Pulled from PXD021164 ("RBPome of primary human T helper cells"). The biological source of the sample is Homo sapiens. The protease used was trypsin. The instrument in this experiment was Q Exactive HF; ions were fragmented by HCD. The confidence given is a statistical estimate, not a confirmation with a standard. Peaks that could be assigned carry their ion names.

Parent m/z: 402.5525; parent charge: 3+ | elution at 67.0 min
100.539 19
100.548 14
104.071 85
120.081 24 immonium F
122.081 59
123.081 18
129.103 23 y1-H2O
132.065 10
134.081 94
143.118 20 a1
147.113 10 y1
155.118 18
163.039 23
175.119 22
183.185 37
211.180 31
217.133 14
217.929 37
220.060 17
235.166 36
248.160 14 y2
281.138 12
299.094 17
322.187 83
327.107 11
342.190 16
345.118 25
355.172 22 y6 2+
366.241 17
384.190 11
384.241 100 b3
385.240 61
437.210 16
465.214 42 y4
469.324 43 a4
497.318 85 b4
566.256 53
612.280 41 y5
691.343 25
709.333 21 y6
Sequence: [Carbamidomethyl]-LRGLPFGC[Carbamidomethyl]TK, 0.70